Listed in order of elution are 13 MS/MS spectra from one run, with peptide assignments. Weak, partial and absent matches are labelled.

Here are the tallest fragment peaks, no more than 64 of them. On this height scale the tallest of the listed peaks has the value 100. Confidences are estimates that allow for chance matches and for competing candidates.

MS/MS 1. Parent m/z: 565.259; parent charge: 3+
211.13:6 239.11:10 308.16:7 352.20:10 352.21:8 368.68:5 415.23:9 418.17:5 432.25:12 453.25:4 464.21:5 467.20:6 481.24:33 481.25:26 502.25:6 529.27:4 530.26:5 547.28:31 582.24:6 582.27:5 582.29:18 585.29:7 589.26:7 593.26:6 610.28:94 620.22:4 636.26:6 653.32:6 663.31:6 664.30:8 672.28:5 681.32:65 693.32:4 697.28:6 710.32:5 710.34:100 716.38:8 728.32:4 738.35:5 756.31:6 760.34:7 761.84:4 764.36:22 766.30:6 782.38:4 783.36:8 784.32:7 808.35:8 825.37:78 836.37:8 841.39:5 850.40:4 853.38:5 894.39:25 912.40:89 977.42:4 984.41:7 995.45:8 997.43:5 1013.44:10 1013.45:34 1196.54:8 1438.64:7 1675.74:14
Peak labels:
432.25: y3 +REK
547.28: y4 +D
710.34: y5 +Y
825.37: y6 +D
912.40: y7 +S
1013.45: y8 +T
783.36: y13²⁺
481.24: b4
610.28: b5 +E
681.32: b6 +A
984.41: b9 +TSD
415.23: y3-NH3
529.27: y4-H2O
530.26: y4-NH3
693.32: y5-NH3
808.35: y6-NH3
894.39: y7-H2O
995.45: y8-H2O
710.32: y12-H2O²⁺
239.11: b2-H2O
352.20: b3-H2O
464.21: b4-NH3
593.26: b5-NH3
663.31: b6-H2O
664.30: b6-NH3
764.36: b7-H2O
582.29: a5
Best hit: QQIE[-18.0106]EATSDYDREK
Est. probability: 75%
Close rivals: QQIEE[-18.0106]ATSDYDREK 10%
The site of the modification is ambiguous.
Source protein: Chaperonin GroEL (groEL, P0A6F7); Residues: 351-364; Species: Escherichia coli; Neutral mass: 1692.755 Da

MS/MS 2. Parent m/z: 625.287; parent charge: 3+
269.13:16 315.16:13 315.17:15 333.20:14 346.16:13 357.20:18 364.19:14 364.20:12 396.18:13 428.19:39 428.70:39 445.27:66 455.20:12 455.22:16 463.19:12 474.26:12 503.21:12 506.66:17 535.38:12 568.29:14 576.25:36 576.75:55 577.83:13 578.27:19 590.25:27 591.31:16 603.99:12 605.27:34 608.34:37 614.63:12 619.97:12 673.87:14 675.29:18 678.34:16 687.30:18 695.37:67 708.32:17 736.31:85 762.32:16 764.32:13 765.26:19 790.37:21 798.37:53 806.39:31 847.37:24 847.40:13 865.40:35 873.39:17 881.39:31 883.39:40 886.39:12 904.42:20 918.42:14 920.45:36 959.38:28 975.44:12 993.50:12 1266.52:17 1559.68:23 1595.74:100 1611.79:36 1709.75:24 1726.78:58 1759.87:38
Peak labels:
445.27: y4
608.34: y5 +Y
695.37: y6 +S
920.45: y9 +D[-18.0106]GA
1595.74: y15
798.37: y15²⁺
1726.78: y16 +M
736.31: b6
883.39: b7 +F
590.25: b11²⁺
1266.52: b12 +S
315.16: y3-NH3
591.31: y5-NH3
678.34: y6-NH3
1709.75: b16-H2O
708.32: a6
364.19: SYL internal
Best hit: FMGRDEFAD[-18.0106]GASYLQGK
Est. probability: 85%
PTMs: dehydration on D9; Matched intensity: 42%; Source protein: Ketol-acid reductoisomerase (NADP(+)) (ilvC, P58256); Residues: 22-38; Species: Escherichia coli; Neutral mass: 1872.839 Da

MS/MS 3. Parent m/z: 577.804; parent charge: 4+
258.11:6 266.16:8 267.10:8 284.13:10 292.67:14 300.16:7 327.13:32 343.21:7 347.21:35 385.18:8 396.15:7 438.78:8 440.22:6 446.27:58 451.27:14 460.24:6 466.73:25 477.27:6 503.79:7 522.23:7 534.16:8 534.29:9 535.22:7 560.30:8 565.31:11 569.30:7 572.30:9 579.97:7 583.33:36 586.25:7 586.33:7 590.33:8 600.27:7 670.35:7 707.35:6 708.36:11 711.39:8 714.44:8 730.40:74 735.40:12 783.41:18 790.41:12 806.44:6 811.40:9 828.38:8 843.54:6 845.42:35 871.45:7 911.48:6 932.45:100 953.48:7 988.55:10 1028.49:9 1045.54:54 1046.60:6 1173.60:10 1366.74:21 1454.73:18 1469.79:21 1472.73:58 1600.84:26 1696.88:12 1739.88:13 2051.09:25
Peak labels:
347.21: y3 +ATR
446.27: y4 +V
583.33: y5 +H
730.40: y6 +F
845.42: y7 +D
932.45: y8 +S
466.73: y8²⁺
1045.54: y9 +I
1173.60: y10 +Q
1472.73: y13 +PTT
1600.84: y14 +K
534.29: y14³⁺
579.97: y15³⁺ +H
2051.09: y18 +SLL
258.11: b2 +[+43.0058]-DV
1454.73: y13-H2O
327.13: b3-H2O
266.16: HK internal
Best hit: [+43.0058]-DVSLLHKPTTQISDFHVATR
Est. probability: 80%
Neutral mass: 2307.187 Da

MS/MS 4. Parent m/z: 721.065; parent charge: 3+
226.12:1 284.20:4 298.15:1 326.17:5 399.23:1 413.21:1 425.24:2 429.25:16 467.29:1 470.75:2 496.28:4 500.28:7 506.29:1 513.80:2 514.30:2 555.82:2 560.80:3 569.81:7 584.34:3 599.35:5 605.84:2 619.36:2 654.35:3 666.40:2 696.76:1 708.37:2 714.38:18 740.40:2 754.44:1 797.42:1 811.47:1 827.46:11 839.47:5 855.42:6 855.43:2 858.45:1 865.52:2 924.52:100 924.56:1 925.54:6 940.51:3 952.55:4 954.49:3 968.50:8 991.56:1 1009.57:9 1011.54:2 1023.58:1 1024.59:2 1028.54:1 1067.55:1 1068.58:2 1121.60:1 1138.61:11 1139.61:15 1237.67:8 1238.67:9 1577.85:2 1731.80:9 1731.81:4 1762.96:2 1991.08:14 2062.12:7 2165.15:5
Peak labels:
429.25: y4
500.28: y5 +A
599.35: y6 +V
714.38: y7 +D
827.46: y8 +L
924.52: y9 +P
1023.58: y10 +V
1577.85: y16
1762.96: y18 +GK
1991.08: y20 +LD
2062.12: y21 +A
284.20: b3 +VAL
584.34: b6 +DGK
865.52: b9 +PLA
952.55: b10 +S
1009.57: b11 +G
1138.61: b12 +E
569.81: b12²⁺
1237.67: b13 +V
991.56: b11-H2O
496.28: b11-H2O²⁺
560.80: b12-H2O²⁺
326.17: EVP internal
425.24: VPLD internal
1139.61: b12 iso1
1238.67: b13 iso1
Best hit: VALDGKPLASGEVPLDVAPQGK
Est. probability: 99%
PTMs: none; Matched intensity: 75%; Source protein: Beta-galactosidase (lacZ, Q8X685); Residues: 657-678; Species: Escherichia coli; Neutral mass: 2160.173 Da

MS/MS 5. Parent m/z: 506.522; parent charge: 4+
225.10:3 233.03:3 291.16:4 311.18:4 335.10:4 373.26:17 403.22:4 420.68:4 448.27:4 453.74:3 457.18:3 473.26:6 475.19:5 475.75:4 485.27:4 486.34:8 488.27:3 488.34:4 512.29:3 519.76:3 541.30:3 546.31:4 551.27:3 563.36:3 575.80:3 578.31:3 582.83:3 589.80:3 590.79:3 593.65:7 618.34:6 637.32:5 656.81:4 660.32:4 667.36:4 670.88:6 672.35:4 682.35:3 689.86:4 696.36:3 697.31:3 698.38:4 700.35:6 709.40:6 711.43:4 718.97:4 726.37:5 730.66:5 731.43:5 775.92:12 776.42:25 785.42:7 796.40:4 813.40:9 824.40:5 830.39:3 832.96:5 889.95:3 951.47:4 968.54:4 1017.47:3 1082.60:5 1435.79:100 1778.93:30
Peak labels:
373.26: y3 +VVR
486.34: y4 +I
541.30: y9²⁺
1435.79: y12 +PTR
775.92: y13²⁺ +D
1778.93: y15 +DI
593.65: y15³⁺
637.32: y16³⁺ +M
951.47: y8-NH3
475.75: y8-H2O²⁺
709.40: y12-H2O²⁺
475.19: MDID internal
Best hit: LMDIDPTRLEESHIVVR
Est. probability: 85%
PTMs: none; Matched intensity: 47%; Source protein: Alpha-galactosidase (melA, P06720); Residues: 38-54; Species: Escherichia coli; Neutral mass: 2022.059 Da

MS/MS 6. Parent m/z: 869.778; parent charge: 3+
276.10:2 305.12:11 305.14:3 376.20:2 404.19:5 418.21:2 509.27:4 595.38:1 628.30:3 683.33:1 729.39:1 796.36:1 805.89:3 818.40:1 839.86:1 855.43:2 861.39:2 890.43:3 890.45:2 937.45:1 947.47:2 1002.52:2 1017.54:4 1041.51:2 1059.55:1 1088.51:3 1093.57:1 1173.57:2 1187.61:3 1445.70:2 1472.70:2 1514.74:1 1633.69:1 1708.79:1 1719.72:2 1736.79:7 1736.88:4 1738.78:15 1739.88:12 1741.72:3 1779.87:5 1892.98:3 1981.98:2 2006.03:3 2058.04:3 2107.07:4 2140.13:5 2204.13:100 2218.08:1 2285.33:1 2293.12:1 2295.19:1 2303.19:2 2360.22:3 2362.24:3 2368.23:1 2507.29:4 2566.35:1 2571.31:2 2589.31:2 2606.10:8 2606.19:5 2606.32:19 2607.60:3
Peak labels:
1017.54: y10
509.27: y10²⁺
1472.70: y14
1779.87: y17 +AVH
890.43: y17²⁺
2006.03: y19 +LI
2107.07: y20 +T
2204.13: y21 +P
2303.19: y22 +V
2360.22: y23 +G
2507.29: y24 +F
305.12: b3 +[+43.0058]-GFG
404.19: b4 +V
2140.13: y21-CH4SO
1093.57: y21-H2O²⁺
376.20: a4
276.10: GM[+15.9949]A internal
595.38: PTLIAV internal
Best hit: [+43.0058]-GFGVPTLIAVHPENDPKGEGM[+15.9949]AIAK
Est. probability: 35%
Neutral mass: 2606.312 Da

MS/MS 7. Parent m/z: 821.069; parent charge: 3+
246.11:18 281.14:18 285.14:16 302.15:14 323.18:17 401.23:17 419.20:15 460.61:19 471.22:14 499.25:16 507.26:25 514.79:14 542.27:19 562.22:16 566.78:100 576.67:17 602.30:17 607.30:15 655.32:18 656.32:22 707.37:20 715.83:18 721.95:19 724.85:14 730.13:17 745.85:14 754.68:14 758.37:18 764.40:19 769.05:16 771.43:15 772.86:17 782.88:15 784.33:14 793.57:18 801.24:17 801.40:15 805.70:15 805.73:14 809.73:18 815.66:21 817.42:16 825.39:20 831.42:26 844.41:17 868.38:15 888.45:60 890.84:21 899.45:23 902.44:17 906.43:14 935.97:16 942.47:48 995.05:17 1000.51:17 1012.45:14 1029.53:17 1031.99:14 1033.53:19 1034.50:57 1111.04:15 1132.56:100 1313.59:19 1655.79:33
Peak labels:
323.18: y5²⁺
831.42: y7 +GE
888.45: y8 +G
1132.56: y10 +PF
566.78: y10²⁺
602.30: y11²⁺ +A
724.85: y14²⁺ +SGT
942.47: b8
801.40: y16-NH3²⁺
825.39: b7-H2O
Best hit: LWQGETQVASGTAPFGGEIIDER
Est. probability: 90%
PTMs: none; Matched intensity: 30%; Source protein: Beta-galactosidase (lacZ, Q8X685); Residues: 261-283; Species: Escherichia coli; Neutral mass: 2460.185 Da

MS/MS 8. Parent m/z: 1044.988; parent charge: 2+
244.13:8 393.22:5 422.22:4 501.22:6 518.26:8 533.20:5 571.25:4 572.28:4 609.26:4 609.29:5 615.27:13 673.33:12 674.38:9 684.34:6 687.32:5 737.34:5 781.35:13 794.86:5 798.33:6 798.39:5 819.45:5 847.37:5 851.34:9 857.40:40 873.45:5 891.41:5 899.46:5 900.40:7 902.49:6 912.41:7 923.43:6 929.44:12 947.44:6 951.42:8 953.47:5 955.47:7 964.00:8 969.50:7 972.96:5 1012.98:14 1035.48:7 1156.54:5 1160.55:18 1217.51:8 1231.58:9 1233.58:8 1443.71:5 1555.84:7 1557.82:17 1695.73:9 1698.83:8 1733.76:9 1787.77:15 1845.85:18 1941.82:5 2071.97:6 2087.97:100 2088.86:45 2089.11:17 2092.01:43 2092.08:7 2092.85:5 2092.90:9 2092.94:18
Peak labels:
244.13: y2 +PQ
929.44: y9
737.34: b6
900.40: b7 +Y
1160.55: b9 +FI
1231.58: b10 +A
1698.83: b15
1845.85: b16 +M[+15.9949]
923.43: b16²⁺
912.41: y9-NH3
Best hit: FDGNRFYFIAPDALAM[+15.9949]PQ
Est. probability: 60%
Neutral mass: 2087.961 Da

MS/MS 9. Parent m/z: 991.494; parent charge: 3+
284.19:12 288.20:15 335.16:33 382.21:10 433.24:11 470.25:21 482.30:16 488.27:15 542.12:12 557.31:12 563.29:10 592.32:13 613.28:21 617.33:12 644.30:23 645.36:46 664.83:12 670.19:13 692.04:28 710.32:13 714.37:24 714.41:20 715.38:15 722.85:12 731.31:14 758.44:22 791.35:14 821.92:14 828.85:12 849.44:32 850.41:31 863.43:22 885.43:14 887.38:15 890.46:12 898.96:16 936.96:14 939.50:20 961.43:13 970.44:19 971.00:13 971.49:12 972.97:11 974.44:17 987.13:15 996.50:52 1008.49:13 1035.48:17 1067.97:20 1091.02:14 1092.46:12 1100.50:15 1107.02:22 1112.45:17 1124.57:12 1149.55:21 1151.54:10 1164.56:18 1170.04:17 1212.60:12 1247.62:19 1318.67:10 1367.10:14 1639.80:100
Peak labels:
288.20: y2 +IR
617.33: y5 +EEA
714.37: y6 +P
939.50: y8 +PQ
470.25: y8²⁺
996.50: y9 +G
1124.57: y10 +Q
664.83: y12²⁺ +GF
1639.80: y15 +PVD
1164.56: y21²⁺
482.30: b5
645.36: b6 +Y
758.44: b7 +L
644.30: PVDGFQ internal
Best hit: AIPTVYLFQN[+0.9840]GQPVDGFQGPQPEEAIR
Est. probability: 85%
PTMs: deamidation on N10; Matched intensity: 33%; Source protein: Chaperedoxin (cnoX, P77395); Residues: 77-103; Species: Escherichia coli; Neutral mass: 2971.460 Da

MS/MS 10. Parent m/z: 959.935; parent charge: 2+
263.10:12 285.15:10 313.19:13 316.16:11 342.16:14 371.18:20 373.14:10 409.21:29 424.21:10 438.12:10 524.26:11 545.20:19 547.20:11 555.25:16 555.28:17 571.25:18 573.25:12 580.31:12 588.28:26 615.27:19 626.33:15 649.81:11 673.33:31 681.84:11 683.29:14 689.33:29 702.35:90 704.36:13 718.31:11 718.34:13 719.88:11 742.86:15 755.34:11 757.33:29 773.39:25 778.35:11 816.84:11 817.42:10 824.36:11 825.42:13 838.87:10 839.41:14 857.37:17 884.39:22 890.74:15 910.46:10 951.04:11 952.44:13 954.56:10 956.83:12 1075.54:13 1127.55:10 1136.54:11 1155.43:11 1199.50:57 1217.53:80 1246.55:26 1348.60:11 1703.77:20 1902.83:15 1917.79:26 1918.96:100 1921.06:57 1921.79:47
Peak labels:
702.35: y6
773.39: y7 +A
313.19: b3 +VNV
588.28: b6 +AGM[+15.9949]
689.33: b7 +T
1217.53: b12
424.21: b5-NH3
571.25: b6-NH3
285.15: NVA internal
Best hit: VNVAGM[+15.9949]TPDNMAPLC[+57.0215]EAI
Est. probability: 45%
Close rivals: VNVAGMTPDNM[+15.9949]APLC[+57.0215]EAI 35%
The site of the modification is ambiguous.
Source protein: Aspartate aminotransferase (aspC, P00509); Residues: 375-392; Species: Escherichia coli; Neutral mass: 1917.855 Da

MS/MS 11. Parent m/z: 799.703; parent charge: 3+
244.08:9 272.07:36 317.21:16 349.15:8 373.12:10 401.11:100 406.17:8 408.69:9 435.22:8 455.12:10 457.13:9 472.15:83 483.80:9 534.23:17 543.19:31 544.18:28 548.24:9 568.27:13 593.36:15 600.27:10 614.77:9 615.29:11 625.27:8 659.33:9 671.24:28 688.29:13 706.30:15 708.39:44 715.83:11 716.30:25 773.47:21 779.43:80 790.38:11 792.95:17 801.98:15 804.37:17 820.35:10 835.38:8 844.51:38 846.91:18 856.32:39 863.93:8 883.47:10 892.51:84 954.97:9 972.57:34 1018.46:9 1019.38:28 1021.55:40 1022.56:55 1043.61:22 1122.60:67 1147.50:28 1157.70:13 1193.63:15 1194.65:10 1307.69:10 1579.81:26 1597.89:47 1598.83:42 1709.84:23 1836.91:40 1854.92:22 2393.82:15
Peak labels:
317.21: y3 +VAK
593.36: y5 +YL
708.39: y6 +D
779.43: y7 +A
892.51: y8 +L
1021.55: y9 +E
1122.60: y10 +T
1193.63: y11 +A
1307.69: y12 +N
1598.83: y15 +GYA
863.93: y16²⁺ +Q
1854.92: y17 +Q
272.07: b2 +C[+57.0215]Q[-17.0265]
401.11: b3 +E
472.15: b4 +A
543.19: b5 +A
671.24: b6 +Q
856.32: b8 +QG
1019.38: b9 +Y
1709.84: y16-NH3
1836.91: y17-H2O
954.97: y18-NH3²⁺
455.12: b4-NH3
244.08: a2
373.12: a3
349.15: QGY internal
406.17: GYAN internal
Best hit: C[+57.0215]Q[-17.0265]EAAQQGYANATELADYLVAK
Est. probability: 75%
Neutral mass: 2396.087 Da

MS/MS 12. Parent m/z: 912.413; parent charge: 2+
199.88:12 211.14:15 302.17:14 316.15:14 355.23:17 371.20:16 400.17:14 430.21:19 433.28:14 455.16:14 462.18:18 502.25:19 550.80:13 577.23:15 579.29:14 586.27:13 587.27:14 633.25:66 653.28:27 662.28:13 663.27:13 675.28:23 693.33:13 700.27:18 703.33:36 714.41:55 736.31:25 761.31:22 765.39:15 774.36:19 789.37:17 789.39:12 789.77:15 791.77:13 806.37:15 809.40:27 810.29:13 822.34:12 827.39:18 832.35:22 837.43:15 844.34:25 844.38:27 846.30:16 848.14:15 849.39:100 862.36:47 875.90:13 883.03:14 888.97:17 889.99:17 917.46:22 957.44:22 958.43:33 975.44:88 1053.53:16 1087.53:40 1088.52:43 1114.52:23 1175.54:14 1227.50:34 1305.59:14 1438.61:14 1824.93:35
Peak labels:
736.31: y7
849.39: y8 +L
316.15: b3 +SDL
633.25: b6 +MGE
761.31: b7 +Q
862.36: b8 +T
975.44: b9 +I
1088.52: b10 +L
1305.59: b12 +C[+57.0215]G
371.20: y4-NH3
844.34: b8-H2O
957.44: b9-H2O
430.21: GMLQ internal
462.18: LC[+57.0215]GM internal
Best hit: SDLMGEQTILC[+57.0215]GMLQAG
Est. probability: 90%
PTMs: carbamidomethylation on C11; Matched intensity: 35%; Source protein: Ketol-acid reductoisomerase (NADP(+)) (ilvC, P58256); Residues: 216-232; Species: Escherichia coli; Neutral mass: 1822.811 Da

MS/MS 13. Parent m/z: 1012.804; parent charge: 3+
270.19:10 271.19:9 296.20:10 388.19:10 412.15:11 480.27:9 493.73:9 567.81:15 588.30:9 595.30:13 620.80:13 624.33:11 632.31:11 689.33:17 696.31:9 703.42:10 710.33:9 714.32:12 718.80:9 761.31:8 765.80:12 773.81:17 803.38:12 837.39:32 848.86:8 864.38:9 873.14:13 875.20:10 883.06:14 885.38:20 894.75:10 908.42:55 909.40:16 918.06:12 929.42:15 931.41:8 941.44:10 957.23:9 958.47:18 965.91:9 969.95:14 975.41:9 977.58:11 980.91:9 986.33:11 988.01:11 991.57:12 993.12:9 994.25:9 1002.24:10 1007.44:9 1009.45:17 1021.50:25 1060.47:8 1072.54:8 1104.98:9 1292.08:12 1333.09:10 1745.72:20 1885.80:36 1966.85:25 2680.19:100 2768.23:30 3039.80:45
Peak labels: none made
Best hit: not identified
Neutral mass: 3035.390 Da

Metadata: The study's record names Saccharomyces cerevisiae and Escherichia coli str. K-12 substr. W3110. Conditions of this sample: extract: newly synthesised protein eluate (amino acid-blocked streptavidin beads). The digestion used trypsin. The spectra were recorded on Bruker Daltonics timsTOF series.